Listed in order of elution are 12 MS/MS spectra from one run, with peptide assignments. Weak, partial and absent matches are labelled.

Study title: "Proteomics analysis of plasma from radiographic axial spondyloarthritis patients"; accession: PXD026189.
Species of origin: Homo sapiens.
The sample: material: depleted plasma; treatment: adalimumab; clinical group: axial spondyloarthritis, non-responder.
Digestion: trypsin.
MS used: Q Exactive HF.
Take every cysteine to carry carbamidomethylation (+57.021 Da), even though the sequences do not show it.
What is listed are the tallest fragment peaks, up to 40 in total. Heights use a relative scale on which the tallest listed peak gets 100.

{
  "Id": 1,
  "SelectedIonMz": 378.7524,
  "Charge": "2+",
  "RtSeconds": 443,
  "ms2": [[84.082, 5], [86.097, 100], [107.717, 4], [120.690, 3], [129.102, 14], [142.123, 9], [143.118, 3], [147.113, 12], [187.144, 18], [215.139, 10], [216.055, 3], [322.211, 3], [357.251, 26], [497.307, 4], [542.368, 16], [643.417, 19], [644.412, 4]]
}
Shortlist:
* ITGKPIK, 99%
Molecular formula: C35H65N9O9
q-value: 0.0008
Measured neutral mass: 755.490 Da
Marked peaks: imm(K-17) at 84.08, imm(L/I) at 86.10, y1-18 at 129.10, y1 at 147.11, a2 at 187.14, b2 at 215.14, y6(2+) at 322.21, y3 at 357.25, b5 at 497.31, y5 at 542.37, y6 at 643.42

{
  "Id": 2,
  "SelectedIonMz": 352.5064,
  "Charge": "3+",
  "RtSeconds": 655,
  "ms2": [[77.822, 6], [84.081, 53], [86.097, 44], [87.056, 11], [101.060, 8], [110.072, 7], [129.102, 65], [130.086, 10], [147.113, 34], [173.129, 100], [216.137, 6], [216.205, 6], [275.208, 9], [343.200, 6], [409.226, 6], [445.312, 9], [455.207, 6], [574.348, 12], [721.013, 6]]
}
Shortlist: unidentified
Measured neutral mass: 1054.497 Da

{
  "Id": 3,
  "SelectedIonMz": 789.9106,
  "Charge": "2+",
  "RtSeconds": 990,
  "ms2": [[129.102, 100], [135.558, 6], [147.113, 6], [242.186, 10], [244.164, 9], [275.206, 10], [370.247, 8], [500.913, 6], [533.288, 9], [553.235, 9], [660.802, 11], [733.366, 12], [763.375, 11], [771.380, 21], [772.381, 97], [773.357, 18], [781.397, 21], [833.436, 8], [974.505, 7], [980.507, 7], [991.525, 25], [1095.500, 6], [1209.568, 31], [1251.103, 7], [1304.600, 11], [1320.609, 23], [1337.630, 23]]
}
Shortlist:
* LKQNDFNSVEEKK, 99%
Molecular formula: C68H111N19O24
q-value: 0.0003
Protein's organism: Homo sapiens
Measured neutral mass: 1577.807 Da
Marked peaks: y1-18 at 129.10, y1 at 147.11, b2 at 242.19, y2 at 275.21, b3 at 370.25, y4 at 533.29, y11-17(2+) at 660.80, y12(2+) at 733.37, precursor-17(2+) at 781.40, y7 at 833.44, y8 at 980.51, y10 at 1209.57, b11 at 1304.60, y11-17 at 1320.61, y11 at 1337.63

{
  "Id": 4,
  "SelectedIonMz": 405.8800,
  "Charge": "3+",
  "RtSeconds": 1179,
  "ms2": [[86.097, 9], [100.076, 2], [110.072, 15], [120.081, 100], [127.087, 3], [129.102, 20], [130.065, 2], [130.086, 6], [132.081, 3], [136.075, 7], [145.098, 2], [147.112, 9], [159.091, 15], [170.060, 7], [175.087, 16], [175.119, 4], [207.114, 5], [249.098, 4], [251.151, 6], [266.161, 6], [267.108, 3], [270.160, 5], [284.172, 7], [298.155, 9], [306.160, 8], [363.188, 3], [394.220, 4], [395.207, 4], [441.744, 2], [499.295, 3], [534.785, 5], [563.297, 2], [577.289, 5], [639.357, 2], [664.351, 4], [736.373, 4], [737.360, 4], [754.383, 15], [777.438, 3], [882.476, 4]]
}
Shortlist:
* FWKDNLQHK, 99%
Molecular formula: C57H82N16O14
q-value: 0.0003
Protein's organism: Homo sapiens
Measured neutral mass: 1214.618 Da
Marked peaks: imm(L/I) at 86.10, imm(H) at 110.07, imm(F) at 120.08, y1-18 at 129.10, y1-17 at 130.09, y1 at 147.11, imm(W) at 159.09, y2-18 at 266.16, y2 at 284.17, a2 at 306.16, y3-18 at 394.22, y3-17 at 395.21, y7(2+) at 441.74, y8(2+) at 534.79, y5 at 639.36, y6-18 at 736.37, y6-17 at 737.36, y6 at 754.38, y7 at 882.48

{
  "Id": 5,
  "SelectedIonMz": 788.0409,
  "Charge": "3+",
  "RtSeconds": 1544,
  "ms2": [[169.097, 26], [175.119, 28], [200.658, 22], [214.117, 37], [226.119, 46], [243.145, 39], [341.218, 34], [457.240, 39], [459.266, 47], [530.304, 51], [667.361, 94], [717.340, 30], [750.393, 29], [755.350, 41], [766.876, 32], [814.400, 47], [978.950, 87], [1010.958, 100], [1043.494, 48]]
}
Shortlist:
* VNKDDEEFIESNKM[+15.9949]HAINGR, 90%
Molecular formula: C98H156N30O36S
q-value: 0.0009
Protein's organism: Homo sapiens
Measured neutral mass: 2361.101 Da
Marked peaks: y1 at 175.12, b2 at 214.12, internal-NK at 243.15, b4 at 457.24, y4 at 459.27, y5 at 530.30, y6 at 667.36, y13(2+) at 766.88, y7 at 814.40, y17-64(2+) at 978.95, y17(2+) at 1010.96

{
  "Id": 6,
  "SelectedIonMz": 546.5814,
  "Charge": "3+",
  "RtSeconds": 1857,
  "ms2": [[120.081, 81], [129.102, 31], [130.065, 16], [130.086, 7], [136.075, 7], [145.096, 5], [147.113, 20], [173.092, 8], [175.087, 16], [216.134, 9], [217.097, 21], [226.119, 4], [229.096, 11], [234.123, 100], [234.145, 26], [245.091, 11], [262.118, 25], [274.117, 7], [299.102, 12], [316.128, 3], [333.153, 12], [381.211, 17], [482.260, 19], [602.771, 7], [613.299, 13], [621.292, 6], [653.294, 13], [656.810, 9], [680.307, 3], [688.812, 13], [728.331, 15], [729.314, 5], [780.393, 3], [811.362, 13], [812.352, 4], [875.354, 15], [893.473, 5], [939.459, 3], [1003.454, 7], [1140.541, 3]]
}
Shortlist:
* NFATSNKM[+15.9949]DMTFSK, 98%
Molecular formula: C69H108N18O24S2
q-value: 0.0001
Protein's organism: Homo sapiens
Measured neutral mass: 1636.722 Da
Marked peaks: imm(F) at 120.08, y1-18 at 129.10, y1-17 at 130.09, internal-AT-28 at 145.10, y1 at 147.11, internal-AT at 173.09, y2-18 at 216.13, a2 at 234.12, y2 at 234.15, b2-17 at 245.09, b2 at 262.12, b3-17 at 316.13, b3 at 333.15, y3 at 381.21, y4 at 482.26, y10(2+) at 602.77, y5 at 613.30, y11-64(2+) at 621.29, y11(2+) at 653.29, y12-64(2+) at 656.81, y12-17(2+) at 680.31, y12(2+) at 688.81, y6 at 728.33, y7-64 at 811.36, y7 at 875.35, y8-64 at 939.46, y8 at 1003.45, y10-64 at 1140.54

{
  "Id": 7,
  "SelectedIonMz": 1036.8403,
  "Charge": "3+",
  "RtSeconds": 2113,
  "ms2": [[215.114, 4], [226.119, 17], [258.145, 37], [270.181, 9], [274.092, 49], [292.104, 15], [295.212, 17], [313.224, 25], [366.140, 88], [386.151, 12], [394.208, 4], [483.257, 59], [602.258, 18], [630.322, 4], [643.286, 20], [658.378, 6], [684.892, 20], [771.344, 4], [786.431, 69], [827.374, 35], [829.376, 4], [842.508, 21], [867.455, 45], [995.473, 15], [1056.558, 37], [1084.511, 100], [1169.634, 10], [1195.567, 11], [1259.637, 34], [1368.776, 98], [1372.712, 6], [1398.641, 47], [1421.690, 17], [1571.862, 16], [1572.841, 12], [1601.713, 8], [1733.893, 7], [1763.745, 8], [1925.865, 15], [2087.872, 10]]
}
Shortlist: no reliable match
Measured neutral mass: 3107.499 Da

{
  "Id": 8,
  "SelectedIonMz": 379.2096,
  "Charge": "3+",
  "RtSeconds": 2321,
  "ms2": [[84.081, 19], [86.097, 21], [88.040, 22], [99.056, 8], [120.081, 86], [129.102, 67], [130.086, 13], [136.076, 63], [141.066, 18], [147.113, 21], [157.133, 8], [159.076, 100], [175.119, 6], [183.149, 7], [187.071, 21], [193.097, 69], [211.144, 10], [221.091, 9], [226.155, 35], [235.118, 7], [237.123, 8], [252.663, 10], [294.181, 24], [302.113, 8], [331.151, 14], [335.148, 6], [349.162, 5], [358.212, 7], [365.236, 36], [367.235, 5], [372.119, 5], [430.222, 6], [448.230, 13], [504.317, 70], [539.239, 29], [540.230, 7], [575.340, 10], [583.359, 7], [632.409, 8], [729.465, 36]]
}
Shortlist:
* DAGYPKPIFK, 99%
Molecular formula: C55H82N12O14
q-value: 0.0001
Protein's organism: Homo sapiens
Measured neutral mass: 1134.607 Da
Marked peaks: imm(K-17) at 84.08, imm(L/I) at 86.10, a1 at 88.04, imm(F) at 120.08, y1-18 at 129.10, y1-17 at 130.09, imm(Y) at 136.08, y1 at 147.11, a2 at 159.08, internal-PI-28 at 183.15, b2 at 187.07, internal-GY-28 at 193.10, internal-PI at 211.14, internal-GY at 221.09, internal-PK at 226.16, y4(2+) at 252.66, y2 at 294.18, internal-PIF at 358.21, y6(2+) at 365.24, y4 at 504.32, internal-PKPIF at 583.36, y5 at 632.41, y6 at 729.47

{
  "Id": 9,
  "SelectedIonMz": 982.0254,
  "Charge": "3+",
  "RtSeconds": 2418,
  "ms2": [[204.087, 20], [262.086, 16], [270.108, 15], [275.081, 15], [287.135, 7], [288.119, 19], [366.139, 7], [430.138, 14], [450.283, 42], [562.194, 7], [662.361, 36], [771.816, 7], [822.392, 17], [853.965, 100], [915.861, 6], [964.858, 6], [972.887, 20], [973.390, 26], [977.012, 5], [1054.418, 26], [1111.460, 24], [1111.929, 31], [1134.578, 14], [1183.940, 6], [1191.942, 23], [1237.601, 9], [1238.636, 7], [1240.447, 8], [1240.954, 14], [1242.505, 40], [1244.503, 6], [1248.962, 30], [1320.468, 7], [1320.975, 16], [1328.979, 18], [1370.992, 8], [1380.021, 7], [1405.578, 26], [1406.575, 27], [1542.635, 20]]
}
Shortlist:
* DATCNCDYNCQHYMECCPDFKR, 99%
Molecular formula: C117H170N36O42S6
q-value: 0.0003
Protein's organism: Homo sapiens
Measured neutral mass: 2943.054 Da
Marked peaks: internal-TC at 262.09, b3-18 at 270.11, internal-CN at 275.08, b3 at 288.12, b4-18 at 430.14, y3 at 450.28, b5 at 562.19, y5 at 662.36, y11(2+) at 771.82, y6 at 822.39, y13(2+) at 915.86, y14(2+) at 972.89, y14(2+)+i at 973.39, y15(2+) at 1054.42, y8 at 1111.46, y16(2+) at 1111.93, y17(2+) at 1191.94, y18-17(2+) at 1240.45, y18-17(2+)+i at 1240.95, y9 at 1242.51, y18(2+) at 1248.96, y19-17(2+) at 1320.47, y19-17(2+)+i at 1320.98, y19(2+) at 1328.98, y20-17(2+) at 1370.99, y10 at 1405.58, y10+i at 1406.58, y11 at 1542.64

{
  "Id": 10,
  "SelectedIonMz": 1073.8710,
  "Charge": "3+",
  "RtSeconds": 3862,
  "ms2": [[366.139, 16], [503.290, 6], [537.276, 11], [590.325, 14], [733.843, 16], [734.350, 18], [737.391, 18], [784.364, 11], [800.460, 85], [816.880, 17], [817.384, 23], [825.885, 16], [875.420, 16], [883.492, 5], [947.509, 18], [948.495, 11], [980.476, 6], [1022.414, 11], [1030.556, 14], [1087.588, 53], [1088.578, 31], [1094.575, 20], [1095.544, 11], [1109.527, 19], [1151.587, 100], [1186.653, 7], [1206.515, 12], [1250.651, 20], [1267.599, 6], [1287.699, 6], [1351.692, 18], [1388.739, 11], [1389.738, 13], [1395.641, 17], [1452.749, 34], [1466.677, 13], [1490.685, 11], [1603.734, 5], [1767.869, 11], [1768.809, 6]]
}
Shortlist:
* HQGTITVNEEGTQATTVTTVGFM[+15.9949]PLSTQVR, 99%
Molecular formula: C136H223N39O49S
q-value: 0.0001
Protein's organism: Homo sapiens
Measured neutral mass: 3218.591 Da
Marked peaks: y4 at 503.29, b5 at 537.28, y5 at 590.33, b14(2+) at 733.84, b14(2+)+i at 734.35, b7 at 737.39, b15(2+) at 784.36, y7 at 800.46, b16-18(2+) at 825.89, b17-18(2+) at 875.42, y8-64 at 883.49, y8 at 947.51, b9 at 980.48, y10-64 at 1087.59, y9 at 1094.58, b10 at 1109.53, y10 at 1151.59, y11-64 at 1186.65, y11 at 1250.65, b12 at 1267.60, y12-64 at 1287.70, y12 at 1351.69, y13-64 at 1388.74, y13-64+i at 1389.74, b13 at 1395.64, y13 at 1452.75, b14 at 1466.68, b17 at 1767.87

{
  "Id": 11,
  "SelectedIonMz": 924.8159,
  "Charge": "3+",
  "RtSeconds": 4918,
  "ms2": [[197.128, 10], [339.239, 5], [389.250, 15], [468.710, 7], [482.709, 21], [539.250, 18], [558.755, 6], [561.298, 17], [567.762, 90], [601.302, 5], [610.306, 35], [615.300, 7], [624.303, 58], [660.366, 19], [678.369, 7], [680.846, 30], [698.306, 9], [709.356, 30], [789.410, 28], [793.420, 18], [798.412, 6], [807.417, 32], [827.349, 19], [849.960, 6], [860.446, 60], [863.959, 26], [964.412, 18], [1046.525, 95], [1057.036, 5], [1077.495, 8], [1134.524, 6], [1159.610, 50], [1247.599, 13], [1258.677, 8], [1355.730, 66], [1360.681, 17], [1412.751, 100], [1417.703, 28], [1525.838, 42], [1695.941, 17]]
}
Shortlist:
* ERGPEEEHLGILGPVIWAEVGDTIR, 99%
Molecular formula: C123H194N34O39
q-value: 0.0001
Protein's organism: Homo sapiens
Measured neutral mass: 2771.426 Da
Marked peaks: internal-PV at 197.13, y3 at 389.25, b8(2+) at 482.71, b9(2+) at 539.25, b10-18(2+) at 558.76, y5 at 561.30, b10(2+) at 567.76, b11-18(2+) at 615.30, b11(2+) at 624.30, y6 at 660.37, y12(2+) at 678.37, b12(2+) at 680.85, b6 at 698.31, b13(2+) at 709.36, y7 at 789.41, b15-18(2+) at 798.41, b15(2+) at 807.42, b7 at 827.35, y8 at 860.45, b16(2+) at 863.96, b8 at 964.41, y9 at 1046.53, b19(2+) at 1057.04, b9 at 1077.50, b10 at 1134.52, y10 at 1159.61, b11 at 1247.60, y11 at 1258.68, y12 at 1355.73, b12 at 1360.68, y13 at 1412.75, b13 at 1417.70, y14 at 1525.84, y16 at 1695.94

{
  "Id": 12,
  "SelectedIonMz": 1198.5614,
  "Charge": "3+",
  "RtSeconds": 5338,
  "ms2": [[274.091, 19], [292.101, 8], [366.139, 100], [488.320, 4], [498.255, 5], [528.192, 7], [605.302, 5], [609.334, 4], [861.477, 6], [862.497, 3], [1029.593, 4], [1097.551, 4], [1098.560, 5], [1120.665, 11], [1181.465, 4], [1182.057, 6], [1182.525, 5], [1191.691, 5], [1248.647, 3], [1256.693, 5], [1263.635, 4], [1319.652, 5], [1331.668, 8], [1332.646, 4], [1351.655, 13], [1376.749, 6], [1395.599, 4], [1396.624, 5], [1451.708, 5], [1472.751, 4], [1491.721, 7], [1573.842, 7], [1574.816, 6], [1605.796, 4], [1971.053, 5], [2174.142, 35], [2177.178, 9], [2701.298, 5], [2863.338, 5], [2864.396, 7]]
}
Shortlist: no peptide assigned
Measured neutral mass: 3592.662 Da